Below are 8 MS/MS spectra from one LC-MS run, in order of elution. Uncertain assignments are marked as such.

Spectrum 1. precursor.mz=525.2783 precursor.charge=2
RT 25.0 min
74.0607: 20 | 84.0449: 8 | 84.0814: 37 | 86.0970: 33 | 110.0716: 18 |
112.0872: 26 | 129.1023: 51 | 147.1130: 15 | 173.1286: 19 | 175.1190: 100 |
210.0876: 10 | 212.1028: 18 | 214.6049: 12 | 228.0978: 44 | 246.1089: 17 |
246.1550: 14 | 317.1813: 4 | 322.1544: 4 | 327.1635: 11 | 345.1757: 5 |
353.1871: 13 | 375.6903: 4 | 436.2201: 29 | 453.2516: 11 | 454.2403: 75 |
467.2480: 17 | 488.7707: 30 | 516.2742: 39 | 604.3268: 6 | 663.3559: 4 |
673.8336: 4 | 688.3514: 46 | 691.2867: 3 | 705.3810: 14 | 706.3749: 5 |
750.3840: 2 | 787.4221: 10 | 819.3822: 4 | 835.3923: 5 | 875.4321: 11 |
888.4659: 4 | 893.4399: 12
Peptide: GSTVTSWRR
Assignment confidence: 85%
Other candidates: another sequence or form (confidence 15%)
Formula: C44H72N16O14
Calculated mass: 1048.5414 Da
Order not fixed by the main ion series: G1-S2, S6-R8
Marked peaks:
74.0607: 20 <immonium T> | 84.0449: 8 <?> | 84.0814: 37 <?> | 86.0970: 33 <?> | 110.0716: 18 <?> |
112.0872: 26 <immonium R-NH3> | 129.1023: 51 <?> | 147.1130: 15 <?> | 173.1286: 19 <?> | 175.1190: 100 <y1> |
210.0876: 10 <?> | 212.1028: 18 <?> | 214.6049: 12 <?> | 228.0978: 44 <b3-H2O> | 246.1089: 17 <b3> |
246.1550: 14 <?> | 317.1813: 4 <a4> | 322.1544: 4 <?> | 327.1635: 11 <b4-H2O> | 345.1757: 5 <b4> |
353.1871: 13 <y5++> | 375.6903: 4 <?> | 436.2201: 29 <?> | 453.2516: 11 <y7++> | 454.2403: 75 <?> |
467.2480: 17 <?> | 488.7707: 30 <?> | 516.2742: 39 <p-H2O++> | 604.3268: 6 <y4> | 663.3559: 4 <?> |
673.8336: 4 <?> | 688.3514: 46 <y5-NH3> | 691.2867: 3 <?> | 705.3810: 14 <y5> | 706.3749: 5 <?> |
750.3840: 2 <?> | 787.4221: 10 <y6-NH3> | 819.3822: 4 <?> | 835.3923: 5 <?> | 875.4321: 11 <b8> |
888.4659: 4 <y7-NH3> | 893.4399: 12 <?>

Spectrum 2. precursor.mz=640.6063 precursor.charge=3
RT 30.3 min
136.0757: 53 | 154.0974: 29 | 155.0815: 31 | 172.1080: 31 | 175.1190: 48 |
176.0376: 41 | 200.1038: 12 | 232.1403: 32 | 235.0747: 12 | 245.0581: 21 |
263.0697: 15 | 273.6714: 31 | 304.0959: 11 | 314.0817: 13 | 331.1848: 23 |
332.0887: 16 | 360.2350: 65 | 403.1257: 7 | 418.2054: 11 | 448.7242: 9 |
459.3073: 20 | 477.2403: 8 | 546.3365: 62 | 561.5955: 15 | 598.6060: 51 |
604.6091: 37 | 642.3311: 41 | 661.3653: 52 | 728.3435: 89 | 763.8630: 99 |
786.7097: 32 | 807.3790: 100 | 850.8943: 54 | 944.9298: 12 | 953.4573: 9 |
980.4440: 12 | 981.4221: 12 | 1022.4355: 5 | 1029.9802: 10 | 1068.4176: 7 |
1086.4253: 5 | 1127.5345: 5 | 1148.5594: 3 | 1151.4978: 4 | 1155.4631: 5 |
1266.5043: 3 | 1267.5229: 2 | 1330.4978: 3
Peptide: no peptide assigned

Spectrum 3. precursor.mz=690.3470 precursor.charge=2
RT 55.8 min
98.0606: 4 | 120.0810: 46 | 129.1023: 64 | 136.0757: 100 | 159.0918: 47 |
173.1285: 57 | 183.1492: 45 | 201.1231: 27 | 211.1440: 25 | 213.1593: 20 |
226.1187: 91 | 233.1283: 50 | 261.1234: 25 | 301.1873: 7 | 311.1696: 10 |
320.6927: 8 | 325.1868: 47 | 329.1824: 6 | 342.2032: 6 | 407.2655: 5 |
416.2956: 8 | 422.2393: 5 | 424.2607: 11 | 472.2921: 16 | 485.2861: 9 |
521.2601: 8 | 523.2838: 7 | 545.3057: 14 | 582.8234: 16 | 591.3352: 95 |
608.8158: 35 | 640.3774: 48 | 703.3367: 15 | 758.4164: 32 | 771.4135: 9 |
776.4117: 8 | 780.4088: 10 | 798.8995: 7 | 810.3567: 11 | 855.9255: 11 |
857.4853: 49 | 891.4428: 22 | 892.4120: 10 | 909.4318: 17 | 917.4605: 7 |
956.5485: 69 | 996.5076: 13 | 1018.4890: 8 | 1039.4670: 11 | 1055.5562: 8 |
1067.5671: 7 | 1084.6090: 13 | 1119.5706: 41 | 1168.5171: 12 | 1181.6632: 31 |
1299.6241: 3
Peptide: YPPIVASMTADSK
Assignment confidence: 80%
Other candidates: another sequence or form (confidence 20%)
Marked peaks:
98.0606: 4 <?> | 120.0810: 46 <?> | 129.1023: 64 <y1-H2O> | 136.0757: 100 <immonium Y> | 159.0918: 47 <?> |
173.1285: 57 <?> | 183.1492: 45 <?> | 201.1231: 27 <?> | 211.1440: 25 <?> | 213.1593: 20 <?> |
226.1187: 91 <?> | 233.1283: 50 <a2> | 261.1234: 25 <b2> | 301.1873: 7 <?> | 311.1696: 10 <?> |
320.6927: 8 <?> | 325.1868: 47 <?> | 329.1824: 6 <?> | 342.2032: 6 <?> | 407.2655: 5 <internal PPIV> |
416.2956: 8 <?> | 422.2393: 5 <?> | 424.2607: 11 <?> | 472.2921: 16 <?> | 485.2861: 9 <?> |
521.2601: 8 <y5> | 523.2838: 7 <?> | 545.3057: 14 <?> | 582.8234: 16 <?> | 591.3352: 95 <?> |
608.8158: 35 <y12++> | 640.3774: 48 <?> | 703.3367: 15 <?> | 758.4164: 32 <?> | 771.4135: 9 <?> |
776.4117: 8 <?> | 780.4088: 10 <?> | 798.8995: 7 <?> | 810.3567: 11 <y8> | 855.9255: 11 <?> |
857.4853: 49 <?> | 891.4428: 22 <?> | 892.4120: 10 <y9-NH3> | 909.4318: 17 <y9> | 917.4605: 7 <?> |
956.5485: 69 <?> | 996.5076: 13 <?> | 1018.4890: 8 <?> | 1039.4670: 11 <?> | 1055.5562: 8 <?> |
1067.5671: 7 <?> | 1084.6090: 13 <?> | 1119.5706: 41 <y11> | 1168.5171: 12 <?> | 1181.6632: 31 <?> |
1299.6241: 3 <?>

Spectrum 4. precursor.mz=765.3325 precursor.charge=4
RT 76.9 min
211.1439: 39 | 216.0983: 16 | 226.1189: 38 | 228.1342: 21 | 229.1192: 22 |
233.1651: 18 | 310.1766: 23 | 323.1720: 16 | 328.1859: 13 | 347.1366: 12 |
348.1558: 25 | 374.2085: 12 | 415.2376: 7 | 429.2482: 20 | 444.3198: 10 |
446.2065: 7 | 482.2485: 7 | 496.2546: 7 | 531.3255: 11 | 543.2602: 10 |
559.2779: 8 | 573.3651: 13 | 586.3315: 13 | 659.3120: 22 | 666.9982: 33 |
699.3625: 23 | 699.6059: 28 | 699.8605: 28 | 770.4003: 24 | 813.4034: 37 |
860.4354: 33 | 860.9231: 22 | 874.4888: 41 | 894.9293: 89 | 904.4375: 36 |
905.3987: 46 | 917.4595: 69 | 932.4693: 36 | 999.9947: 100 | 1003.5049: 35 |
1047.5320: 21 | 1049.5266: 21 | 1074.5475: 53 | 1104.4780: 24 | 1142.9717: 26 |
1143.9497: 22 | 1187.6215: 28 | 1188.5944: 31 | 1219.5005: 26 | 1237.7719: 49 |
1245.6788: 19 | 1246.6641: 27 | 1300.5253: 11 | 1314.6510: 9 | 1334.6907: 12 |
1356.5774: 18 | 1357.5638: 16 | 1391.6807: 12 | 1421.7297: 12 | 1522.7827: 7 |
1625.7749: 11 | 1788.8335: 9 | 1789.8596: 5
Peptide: no confident match
Several fragments fit a peptide of similar m/z: VVVPIYCTSFLAVEEDKQQK [z=3] - y4 531.3255, y7 904.4375, y8 1003.5049, y9 1074.5475, y10 1187.6215, y11 1334.6907, y12 1421.7297, y13 1522.7827, y14 1625.7749

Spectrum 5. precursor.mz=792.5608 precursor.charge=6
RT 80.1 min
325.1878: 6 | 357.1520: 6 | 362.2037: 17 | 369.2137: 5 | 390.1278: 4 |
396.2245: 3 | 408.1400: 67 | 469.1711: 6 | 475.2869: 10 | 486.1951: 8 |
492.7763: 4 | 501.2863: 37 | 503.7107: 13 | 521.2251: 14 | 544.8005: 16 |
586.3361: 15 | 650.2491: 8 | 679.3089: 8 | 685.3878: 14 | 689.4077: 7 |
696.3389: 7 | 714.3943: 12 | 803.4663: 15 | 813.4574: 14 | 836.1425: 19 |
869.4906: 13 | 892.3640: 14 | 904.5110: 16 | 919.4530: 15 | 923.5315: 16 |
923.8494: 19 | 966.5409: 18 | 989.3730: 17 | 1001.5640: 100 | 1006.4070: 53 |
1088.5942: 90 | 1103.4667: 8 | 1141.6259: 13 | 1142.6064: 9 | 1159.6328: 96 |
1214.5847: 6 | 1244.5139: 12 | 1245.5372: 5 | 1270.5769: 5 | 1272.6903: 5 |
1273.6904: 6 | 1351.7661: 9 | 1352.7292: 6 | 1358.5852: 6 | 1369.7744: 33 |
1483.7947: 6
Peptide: no reliable match

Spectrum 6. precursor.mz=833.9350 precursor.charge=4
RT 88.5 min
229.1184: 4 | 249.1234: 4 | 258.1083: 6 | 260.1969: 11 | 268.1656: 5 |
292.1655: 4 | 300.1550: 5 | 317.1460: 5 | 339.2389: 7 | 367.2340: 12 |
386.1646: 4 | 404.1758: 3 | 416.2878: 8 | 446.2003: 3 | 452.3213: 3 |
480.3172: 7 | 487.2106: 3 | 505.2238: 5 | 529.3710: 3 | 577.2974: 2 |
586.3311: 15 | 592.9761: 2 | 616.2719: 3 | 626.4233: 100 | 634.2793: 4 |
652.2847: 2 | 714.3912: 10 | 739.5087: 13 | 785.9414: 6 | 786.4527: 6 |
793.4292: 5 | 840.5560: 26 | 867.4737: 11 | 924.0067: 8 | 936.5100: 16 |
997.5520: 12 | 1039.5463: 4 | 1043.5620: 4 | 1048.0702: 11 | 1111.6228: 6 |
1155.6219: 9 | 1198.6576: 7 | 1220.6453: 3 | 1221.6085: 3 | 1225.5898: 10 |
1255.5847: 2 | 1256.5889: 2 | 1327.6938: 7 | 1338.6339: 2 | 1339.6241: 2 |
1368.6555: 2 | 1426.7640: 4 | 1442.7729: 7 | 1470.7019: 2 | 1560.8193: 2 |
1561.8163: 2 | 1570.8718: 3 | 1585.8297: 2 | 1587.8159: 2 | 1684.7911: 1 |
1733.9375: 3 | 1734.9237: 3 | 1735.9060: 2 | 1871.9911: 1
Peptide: no peptide assigned

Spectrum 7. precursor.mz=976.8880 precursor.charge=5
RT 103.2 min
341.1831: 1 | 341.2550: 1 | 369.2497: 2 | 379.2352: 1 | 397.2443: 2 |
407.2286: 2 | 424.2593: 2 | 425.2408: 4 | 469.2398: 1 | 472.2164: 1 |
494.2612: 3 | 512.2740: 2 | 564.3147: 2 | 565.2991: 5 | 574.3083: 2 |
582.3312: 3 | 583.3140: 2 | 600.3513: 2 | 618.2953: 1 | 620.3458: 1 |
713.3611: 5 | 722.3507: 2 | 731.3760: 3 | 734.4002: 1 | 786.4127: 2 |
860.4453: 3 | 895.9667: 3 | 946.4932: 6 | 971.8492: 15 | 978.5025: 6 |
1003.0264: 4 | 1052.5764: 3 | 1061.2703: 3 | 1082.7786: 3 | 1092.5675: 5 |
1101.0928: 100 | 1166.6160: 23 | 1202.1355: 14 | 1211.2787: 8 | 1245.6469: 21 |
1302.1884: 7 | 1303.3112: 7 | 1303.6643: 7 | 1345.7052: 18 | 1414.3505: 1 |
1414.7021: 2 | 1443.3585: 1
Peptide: unidentified

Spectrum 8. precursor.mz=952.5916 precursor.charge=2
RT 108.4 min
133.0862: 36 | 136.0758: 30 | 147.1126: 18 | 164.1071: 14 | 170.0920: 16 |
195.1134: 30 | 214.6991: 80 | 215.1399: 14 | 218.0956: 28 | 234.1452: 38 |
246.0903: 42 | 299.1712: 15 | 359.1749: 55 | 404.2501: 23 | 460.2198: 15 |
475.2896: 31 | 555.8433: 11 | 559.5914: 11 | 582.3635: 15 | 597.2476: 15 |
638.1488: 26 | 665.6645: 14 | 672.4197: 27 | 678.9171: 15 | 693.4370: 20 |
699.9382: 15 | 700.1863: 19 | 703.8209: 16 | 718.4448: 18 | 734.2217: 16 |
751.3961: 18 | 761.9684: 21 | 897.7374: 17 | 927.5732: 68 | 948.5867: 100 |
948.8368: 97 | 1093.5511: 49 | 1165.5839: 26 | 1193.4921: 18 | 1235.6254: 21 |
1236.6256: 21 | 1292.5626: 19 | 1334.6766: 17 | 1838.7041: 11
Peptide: not identified

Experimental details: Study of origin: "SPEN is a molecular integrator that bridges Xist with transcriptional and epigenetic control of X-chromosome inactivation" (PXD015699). Sample species: Mus musculus. Nuclear extracts from 50 million cells, sonication and Benzonase digestion, overnight GFP-trap magnetic agarose immunoprecipitation, five washes. Sample details: material: nuclear extract; extract: GFP-trap immunoprecipitate. Digestion: trypsin. Fragmentation by HCD; spectra measured on Q Exactive HF-X.